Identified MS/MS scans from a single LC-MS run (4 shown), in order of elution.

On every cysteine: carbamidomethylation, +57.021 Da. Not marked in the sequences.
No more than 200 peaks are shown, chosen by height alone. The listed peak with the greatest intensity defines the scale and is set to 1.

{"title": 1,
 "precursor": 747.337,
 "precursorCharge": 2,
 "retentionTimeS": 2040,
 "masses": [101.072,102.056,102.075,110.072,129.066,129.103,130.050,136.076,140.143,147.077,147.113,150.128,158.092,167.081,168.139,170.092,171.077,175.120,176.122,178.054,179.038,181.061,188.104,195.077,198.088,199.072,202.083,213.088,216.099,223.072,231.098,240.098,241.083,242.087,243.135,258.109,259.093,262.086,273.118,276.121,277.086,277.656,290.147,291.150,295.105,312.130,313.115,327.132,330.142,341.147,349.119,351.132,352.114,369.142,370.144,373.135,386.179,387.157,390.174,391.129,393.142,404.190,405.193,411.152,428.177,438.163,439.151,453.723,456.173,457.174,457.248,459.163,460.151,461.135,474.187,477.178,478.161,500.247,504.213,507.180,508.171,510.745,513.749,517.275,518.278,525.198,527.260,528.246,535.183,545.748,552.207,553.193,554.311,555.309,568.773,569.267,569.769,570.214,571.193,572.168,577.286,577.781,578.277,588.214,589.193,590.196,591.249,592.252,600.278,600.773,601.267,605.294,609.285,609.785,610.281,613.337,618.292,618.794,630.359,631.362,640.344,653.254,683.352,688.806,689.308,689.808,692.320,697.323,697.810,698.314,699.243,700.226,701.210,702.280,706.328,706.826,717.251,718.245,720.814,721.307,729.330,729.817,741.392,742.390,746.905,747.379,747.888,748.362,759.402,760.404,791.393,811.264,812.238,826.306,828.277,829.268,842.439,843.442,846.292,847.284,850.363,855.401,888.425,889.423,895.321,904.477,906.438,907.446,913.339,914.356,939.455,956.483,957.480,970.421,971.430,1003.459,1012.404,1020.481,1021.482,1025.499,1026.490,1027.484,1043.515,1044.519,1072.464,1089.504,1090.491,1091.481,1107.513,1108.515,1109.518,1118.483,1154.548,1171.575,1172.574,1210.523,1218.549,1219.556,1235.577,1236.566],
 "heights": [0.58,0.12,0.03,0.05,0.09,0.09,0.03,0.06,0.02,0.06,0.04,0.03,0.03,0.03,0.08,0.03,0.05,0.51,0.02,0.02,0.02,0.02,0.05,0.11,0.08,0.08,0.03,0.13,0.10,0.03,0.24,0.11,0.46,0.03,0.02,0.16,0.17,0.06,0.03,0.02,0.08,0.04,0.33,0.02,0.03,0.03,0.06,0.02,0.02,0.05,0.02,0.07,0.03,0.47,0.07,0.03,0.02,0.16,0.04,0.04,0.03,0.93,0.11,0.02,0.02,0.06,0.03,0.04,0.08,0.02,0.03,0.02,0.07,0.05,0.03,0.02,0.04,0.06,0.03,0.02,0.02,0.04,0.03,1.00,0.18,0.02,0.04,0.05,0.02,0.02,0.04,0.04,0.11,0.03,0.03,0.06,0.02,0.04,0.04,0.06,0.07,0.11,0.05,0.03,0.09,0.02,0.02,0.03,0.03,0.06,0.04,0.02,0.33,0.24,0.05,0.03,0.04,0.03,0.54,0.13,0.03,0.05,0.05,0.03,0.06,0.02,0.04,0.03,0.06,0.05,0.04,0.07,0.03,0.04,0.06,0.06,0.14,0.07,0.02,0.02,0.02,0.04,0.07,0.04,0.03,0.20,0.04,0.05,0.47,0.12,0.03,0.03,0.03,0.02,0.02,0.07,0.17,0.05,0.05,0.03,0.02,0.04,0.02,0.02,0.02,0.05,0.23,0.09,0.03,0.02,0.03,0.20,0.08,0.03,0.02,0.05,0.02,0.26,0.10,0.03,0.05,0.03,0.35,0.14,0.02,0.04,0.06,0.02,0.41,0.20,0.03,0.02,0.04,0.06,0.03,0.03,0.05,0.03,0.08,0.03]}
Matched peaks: {"175.12": "y1 +R", "290.15": "y2 +D", "404.19": "y3 +N", "517.28": "y4 +L", "630.36": "y5 +L", "759.40": "y6 +E", "906.44": "y7 +M(+15.99)", "453.72": "y7^2", "1020.48": "y8 +N", "510.75": "y8^2", "1107.51": "y9 +S", "1235.58": "y10 +Q", "618.29": "y10^2", "259.09": "b2 +EE", "387.16": "b3 +Q", "474.19": "b4 +S", "158.09": "y1-NH3", "273.12": "y2-NH3", "386.18": "y3-H2O", "500.25": "y4-NH3", "613.34": "y5-NH3", "741.39": "y6-H2O", "842.44": "y7-CH4SO", "888.43": "y7-H2O", "956.48": "y8-CH4SO", "1003.46": "y8-NH3", "1043.52": "y9-CH4SO", "1089.50": "y9-H2O", "545.75": "y9-NH3^2", "1171.58": "y10-CH4SO", "1218.55": "y10-NH3", "609.29": "y10-H2O^2", "241.08": "b2-H2O", "369.14": "b3-H2O", "456.17": "b4-H2O", "570.21": "b5-H2O", "717.25": "b6-H2O", "846.29": "b7-H2O", "847.28": "b7-NH3", "1072.46": "b9-H2O", "102.06": "a1", "231.10": "a2", "188.10": "int QS-CO", "198.09": "int QS-H2O", "202.08": "int SN", "216.10": "int QS", "240.10": "int EQ-H2O", "243.14": "int EL", "258.11": "int EQ", "262.09": "int NM(+15.99)", "277.09": "int M(+15.99)E", "312.13": "int QSN-H2O", "330.14": "int QSN", "349.12": "int SNM(+15.99)", "391.13": "int NM(+15.99)E", "477.18": "int QSNM(+15.99)", "478.16": "int SNM(+15.99)E", "504.21": "int NM(+15.99)EL", "101.07": "imm. Q", "102.08": "imm. Q M+1", "176.12": "y1 M+1", "242.09": "b2-H2O M+1", "291.15": "y2 M+1", "370.14": "b3-H2O M+1", "405.19": "y3 M+1", "457.17": "b4-H2O M+1", "518.28": "y4 M+1", "609.79": "y10-H2O^2 M+1", "610.28": "y10-H2O^2 M+2", "618.79": "y10^2 M+1", "631.36": "y5 M+1", "742.39": "y6-H2O M+1", "760.40": "y6 M+1", "843.44": "y7-CH4SO M+1", "889.42": "y7-H2O M+1", "907.45": "y7 M+1", "957.48": "y8-CH4SO M+1", "1021.48": "y8 M+1", "1044.52": "y9-CH4SO M+1", "1108.52": "y9 M+1", "1109.52": "y9 M+2", "1172.57": "y10-CH4SO M+1", "1219.56": "y10-NH3 M+1"}
Peptide candidates:
1) EEQSNM(+15.99)ELLNDR (99%)
Calculated mass: 1492.6464 Da
Matched intensity: 70%
Termini: one end was not made by the enzyme

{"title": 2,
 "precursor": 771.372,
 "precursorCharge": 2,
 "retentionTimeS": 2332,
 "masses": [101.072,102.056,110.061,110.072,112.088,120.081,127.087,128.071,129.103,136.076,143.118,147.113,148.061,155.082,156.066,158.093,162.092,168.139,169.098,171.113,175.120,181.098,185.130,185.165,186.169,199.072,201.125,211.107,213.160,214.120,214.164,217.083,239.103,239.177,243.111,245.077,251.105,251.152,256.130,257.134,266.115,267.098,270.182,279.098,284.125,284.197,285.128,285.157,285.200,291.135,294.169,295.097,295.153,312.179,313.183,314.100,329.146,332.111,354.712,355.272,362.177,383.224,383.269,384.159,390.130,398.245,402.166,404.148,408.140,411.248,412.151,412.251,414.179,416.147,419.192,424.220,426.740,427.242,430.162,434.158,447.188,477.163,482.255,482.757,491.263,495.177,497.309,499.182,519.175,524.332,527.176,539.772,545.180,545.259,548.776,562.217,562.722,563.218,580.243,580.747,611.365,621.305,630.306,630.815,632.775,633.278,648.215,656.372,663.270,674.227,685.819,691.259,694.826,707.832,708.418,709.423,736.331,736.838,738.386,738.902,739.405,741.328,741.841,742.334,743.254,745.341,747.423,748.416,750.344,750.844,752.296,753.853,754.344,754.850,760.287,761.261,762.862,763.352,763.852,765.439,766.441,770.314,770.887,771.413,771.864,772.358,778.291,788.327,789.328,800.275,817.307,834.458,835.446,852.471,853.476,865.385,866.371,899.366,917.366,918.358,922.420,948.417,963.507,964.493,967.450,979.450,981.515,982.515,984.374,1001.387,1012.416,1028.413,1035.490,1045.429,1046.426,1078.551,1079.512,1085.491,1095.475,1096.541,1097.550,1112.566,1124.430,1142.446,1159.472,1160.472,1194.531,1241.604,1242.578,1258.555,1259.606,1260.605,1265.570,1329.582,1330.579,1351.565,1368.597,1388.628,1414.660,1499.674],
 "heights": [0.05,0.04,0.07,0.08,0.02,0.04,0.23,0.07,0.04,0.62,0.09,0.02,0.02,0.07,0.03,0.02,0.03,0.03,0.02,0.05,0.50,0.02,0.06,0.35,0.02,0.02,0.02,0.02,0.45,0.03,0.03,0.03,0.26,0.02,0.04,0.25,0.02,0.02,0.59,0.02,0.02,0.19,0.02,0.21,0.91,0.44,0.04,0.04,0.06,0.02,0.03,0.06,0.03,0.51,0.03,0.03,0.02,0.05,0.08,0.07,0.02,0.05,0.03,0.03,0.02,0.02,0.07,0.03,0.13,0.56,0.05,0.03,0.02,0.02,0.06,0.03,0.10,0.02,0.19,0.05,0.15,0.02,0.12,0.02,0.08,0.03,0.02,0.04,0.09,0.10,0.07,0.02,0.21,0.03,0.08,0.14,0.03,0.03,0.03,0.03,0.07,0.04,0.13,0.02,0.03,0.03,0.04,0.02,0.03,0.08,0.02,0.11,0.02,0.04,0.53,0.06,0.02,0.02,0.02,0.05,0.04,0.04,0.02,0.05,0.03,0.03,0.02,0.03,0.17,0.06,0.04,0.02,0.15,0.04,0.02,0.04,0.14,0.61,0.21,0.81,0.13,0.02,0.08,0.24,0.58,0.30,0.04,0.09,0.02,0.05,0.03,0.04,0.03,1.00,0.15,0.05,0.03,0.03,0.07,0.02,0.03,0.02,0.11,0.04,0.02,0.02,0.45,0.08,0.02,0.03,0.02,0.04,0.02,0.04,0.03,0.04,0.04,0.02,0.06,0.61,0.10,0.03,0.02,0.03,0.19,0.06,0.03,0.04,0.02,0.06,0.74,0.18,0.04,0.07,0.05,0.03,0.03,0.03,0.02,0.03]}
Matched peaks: {"148.06": "y1 +E", "295.10": "y2 +M(+15.99)", "788.33": "y6", "917.37": "y7 +E", "1045.43": "y8 +Q", "1159.47": "y9 +N", "580.24": "y9^2", "1258.56": "y10 +V", "1329.58": "y11 +A", "213.16": "b2 +VL", "284.20": "b3 +A", "383.27": "b4 +V", "497.31": "b5 +N", "899.37": "y7-H2O", "1028.41": "y8-NH3", "1095.48": "y9-CH4SO", "1142.45": "y9-NH3", "185.17": "a2", "355.27": "a4", "762.86": "precursor-NH3^2", "101.07": "imm. Q", "102.06": "imm. E", "110.07": "imm. H", "186.17": "a2 M+1", "214.16": "b2 M+1", "285.20": "b3 M+1", "580.75": "y9^2 M+1", "789.33": "y6 M+1", "1046.43": "y8 M+1", "1160.47": "y9 M+1", "1330.58": "y11 M+1"}
Peptide candidates:
1) VLAVNQENEHLM(+15.99)E (85%)
2) something unlisted (15%)
Calculated mass: 1540.7192 Da
Matched intensity: 13%
Termini: one end was not made by the enzyme

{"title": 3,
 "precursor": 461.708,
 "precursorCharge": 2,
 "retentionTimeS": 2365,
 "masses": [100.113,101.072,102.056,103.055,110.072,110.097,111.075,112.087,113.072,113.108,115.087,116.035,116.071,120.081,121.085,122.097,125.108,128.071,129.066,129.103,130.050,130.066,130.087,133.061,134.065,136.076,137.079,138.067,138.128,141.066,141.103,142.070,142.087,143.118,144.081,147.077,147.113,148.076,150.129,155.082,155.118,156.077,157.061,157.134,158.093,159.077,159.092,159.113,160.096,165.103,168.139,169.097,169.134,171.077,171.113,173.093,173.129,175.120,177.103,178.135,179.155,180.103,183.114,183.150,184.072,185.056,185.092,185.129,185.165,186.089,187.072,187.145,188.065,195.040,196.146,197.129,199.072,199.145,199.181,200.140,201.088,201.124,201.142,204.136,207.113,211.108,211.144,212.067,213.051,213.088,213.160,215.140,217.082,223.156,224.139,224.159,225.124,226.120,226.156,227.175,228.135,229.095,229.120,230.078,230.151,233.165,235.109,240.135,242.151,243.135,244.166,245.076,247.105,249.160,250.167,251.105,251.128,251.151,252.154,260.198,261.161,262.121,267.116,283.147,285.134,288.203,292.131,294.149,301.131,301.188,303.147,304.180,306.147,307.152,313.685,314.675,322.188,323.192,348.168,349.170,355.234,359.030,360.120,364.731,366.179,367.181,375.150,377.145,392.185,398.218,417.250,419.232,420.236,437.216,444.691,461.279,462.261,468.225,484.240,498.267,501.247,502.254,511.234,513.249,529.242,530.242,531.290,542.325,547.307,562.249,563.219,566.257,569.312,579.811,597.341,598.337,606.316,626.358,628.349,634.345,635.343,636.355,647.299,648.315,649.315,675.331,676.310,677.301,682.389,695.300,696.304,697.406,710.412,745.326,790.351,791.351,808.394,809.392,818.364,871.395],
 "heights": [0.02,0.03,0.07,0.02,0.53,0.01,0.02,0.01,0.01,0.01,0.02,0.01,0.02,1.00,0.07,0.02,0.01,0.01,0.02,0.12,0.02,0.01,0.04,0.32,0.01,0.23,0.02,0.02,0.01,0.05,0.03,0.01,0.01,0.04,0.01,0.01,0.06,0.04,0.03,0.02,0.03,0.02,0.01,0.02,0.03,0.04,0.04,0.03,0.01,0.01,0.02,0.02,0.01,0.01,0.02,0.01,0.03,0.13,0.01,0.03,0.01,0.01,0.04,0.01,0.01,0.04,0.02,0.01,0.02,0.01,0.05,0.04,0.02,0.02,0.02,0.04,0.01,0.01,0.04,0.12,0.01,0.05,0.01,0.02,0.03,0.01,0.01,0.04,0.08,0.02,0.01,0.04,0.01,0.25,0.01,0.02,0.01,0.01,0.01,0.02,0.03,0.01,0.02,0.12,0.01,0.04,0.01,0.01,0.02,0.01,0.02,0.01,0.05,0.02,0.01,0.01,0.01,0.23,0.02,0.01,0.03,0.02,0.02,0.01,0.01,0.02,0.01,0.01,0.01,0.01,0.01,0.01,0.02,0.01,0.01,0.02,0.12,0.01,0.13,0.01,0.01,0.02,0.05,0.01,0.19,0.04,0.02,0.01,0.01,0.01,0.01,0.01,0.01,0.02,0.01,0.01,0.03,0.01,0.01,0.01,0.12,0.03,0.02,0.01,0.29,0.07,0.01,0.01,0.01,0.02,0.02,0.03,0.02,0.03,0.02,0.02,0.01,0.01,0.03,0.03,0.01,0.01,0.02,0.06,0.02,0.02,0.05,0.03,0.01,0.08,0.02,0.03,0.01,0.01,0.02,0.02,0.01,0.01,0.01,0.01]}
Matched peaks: {"133.06": "y1 +N", "247.11": "y2 +N", "251.15": "b2 +HI", "366.18": "b3 +D", "529.24": "b4 +Y", "676.31": "b5 +F", "790.35": "b6 +N", "116.04": "y1-NH3", "229.10": "y2-H2O", "230.08": "y2-NH3", "377.15": "y3-NH3", "348.17": "b3-H2O", "511.23": "b4-H2O", "223.16": "a2", "501.25": "a4", "648.32": "a5", "201.12": "int ID-CO", "229.12": "int ID", "262.12": "int FN", "392.19": "int IDY", "110.07": "imm. H", "120.08": "imm. F", "136.08": "imm. Y", "111.08": "imm. H M+1", "121.09": "imm. F M+1", "134.07": "y1 M+1", "137.08": "imm. Y M+1", "224.16": "a2 M+1", "252.15": "b2 M+1", "349.17": "b3-H2O M+1", "367.18": "b3 M+1", "502.25": "a4 M+1", "530.24": "b4 M+1", "649.32": "a5 M+1"}
Peptide candidates:
1) HIDYFNN (95%)
Calculated mass: 921.3981 Da
Matched intensity: 52%
Termini: one end was not made by the enzyme

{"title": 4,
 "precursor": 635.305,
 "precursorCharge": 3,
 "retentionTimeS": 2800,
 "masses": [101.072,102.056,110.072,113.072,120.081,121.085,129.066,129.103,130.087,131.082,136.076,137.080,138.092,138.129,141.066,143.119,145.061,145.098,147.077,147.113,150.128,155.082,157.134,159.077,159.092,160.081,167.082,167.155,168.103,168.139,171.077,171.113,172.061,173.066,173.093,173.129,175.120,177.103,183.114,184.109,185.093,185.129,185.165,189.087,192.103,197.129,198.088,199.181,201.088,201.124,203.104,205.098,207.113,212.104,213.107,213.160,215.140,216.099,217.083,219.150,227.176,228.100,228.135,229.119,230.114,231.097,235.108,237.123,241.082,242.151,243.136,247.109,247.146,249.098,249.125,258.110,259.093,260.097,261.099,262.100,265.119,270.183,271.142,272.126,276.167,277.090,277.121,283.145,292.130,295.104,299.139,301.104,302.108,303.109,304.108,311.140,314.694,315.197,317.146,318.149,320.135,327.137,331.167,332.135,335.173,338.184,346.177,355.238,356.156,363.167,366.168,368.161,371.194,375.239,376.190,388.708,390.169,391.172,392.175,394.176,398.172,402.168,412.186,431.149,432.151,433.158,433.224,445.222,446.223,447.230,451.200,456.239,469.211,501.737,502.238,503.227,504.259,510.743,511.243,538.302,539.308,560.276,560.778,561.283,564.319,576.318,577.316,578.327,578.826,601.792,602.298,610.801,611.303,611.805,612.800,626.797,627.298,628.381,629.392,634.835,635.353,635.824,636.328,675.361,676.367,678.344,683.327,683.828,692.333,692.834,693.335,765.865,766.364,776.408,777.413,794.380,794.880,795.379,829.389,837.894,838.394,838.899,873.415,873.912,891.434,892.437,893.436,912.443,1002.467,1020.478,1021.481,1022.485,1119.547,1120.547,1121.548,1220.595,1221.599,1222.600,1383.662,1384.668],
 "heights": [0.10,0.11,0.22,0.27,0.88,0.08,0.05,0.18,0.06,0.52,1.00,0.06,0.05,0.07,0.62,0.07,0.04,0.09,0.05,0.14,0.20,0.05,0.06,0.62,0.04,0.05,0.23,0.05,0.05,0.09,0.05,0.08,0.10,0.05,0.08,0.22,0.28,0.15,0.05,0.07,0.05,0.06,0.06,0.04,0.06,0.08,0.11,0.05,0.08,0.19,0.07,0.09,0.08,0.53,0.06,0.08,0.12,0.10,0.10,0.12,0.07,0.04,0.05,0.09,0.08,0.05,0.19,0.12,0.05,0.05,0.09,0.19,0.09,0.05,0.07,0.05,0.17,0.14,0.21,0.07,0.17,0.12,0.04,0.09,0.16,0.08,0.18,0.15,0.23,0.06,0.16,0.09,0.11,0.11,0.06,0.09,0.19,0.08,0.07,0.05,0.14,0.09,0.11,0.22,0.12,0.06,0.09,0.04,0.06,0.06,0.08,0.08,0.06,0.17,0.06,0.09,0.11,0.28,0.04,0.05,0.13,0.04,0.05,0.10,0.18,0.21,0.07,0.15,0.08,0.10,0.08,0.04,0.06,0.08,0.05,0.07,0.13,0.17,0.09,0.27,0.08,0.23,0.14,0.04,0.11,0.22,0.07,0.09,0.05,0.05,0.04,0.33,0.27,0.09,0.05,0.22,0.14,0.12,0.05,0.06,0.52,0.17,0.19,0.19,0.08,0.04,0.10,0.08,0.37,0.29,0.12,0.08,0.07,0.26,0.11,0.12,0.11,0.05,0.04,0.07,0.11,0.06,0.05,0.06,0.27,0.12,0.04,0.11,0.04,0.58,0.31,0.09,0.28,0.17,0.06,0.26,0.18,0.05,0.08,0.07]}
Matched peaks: {"175.12": "y1 +R", "276.17": "y2 +T", "375.24": "y3 +V", "538.30": "y4 +Y", "675.36": "y5 +H", "338.18": "y5^2", "776.41": "y6 +T", "388.71": "y6^2", "891.43": "y7 +D", "1020.48": "y8 +E", "510.74": "y8^2", "1119.55": "y9 +V", "560.28": "y9^2", "1220.60": "y10 +T", "610.80": "y10^2", "1383.66": "y11 +Y", "692.33": "y11^2", "765.87": "y12^2 +F", "794.38": "y13^2 +G", "837.89": "y14^2 +S", "873.42": "y15^2 +A", "159.08": "b2 +GT", "230.11": "b3 +A", "317.15": "b4 +S", "1002.47": "y8-H2O", "501.74": "y8-H2O^2", "601.79": "y10-H2O^2", "683.33": "y11-H2O^2", "829.39": "y14-NH3^2", "141.07": "b2-H2O", "212.10": "b3-H2O", "299.14": "b4-H2O", "356.16": "b5-H2O", "503.23": "b6-H2O", "131.08": "a2", "145.06": "int SG", "145.10": "int TA-CO", "155.08": "int TA-H2O", "173.09": "int TA", "173.13": "int TV-CO", "177.10": "int GF-CO", "183.11": "int TV-H2O", "189.09": "int DT-CO", "198.09": "int ASG-H2O", "201.12": "int TV", "205.10": "int GF", "216.10": "int ASG", "217.08": "int DT", "229.12": "int VE", "237.12": "int YT-CO", "247.11": "int YT-H2O", "265.12": "int YT", "283.15": "int FY-CO", "292.13": "int SGF", "311.14": "int FY", "363.17": "int ASGF", "368.16": "int GFY", "394.18": "int FYT-H2O", "412.19": "int FYT", "469.21": "int GFYT", "102.06": "imm. E", "110.07": "imm. H", "120.08": "imm. F", "136.08": "imm. Y", "121.09": "imm. F M+1", "137.08": "imm. Y M+1", "160.08": "b2 M+1", "213.11": "b3-H2O M+1", "502.24": "y8-H2O^2 M+1", "511.24": "y8^2 M+1", "539.31": "y4 M+1", "560.78": "y9^2 M+1", "561.28": "y9^2 M+2", "602.30": "y10-H2O^2 M+1", "611.30": "y10^2 M+1", "611.81": "y10^2 M+2", "676.37": "y5 M+1", "683.83": "y11-H2O^2 M+1", "692.83": "y11^2 M+1", "693.34": "y11^2 M+2", "766.36": "y12^2 M+1", "777.41": "y6 M+1", "794.88": "y13^2 M+1", "795.38": "y13^2 M+2", "838.39": "y14^2 M+1", "838.90": "y14^2 M+2", "873.91": "y15^2 M+1", "892.44": "y7 M+1", "893.44": "y7 M+2", "1021.48": "y8 M+1", "1022.49": "y8 M+2", "1120.55": "y9 M+1", "1121.55": "y9 M+2", "1221.60": "y10 M+1", "1222.60": "y10 M+2", "1384.67": "y11 M+1"}
Peptide candidates:
1) GTASGFYTVEDTHYVTR (99%)
Calculated mass: 1902.8748 Da
Matched intensity: 59%
Termini: one end was not made by the enzyme

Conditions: Sample species: Homo sapiens. Sample details: strain: SK-MEL-103; material: cells; treatment: bait: FLAG-S-NRAS Q61R; extract: tandem affinity purification (anti-FLAG then S-protein). The proteins had been digested by trypsin. Instrument: Q Exactive (fragmentation by HCD).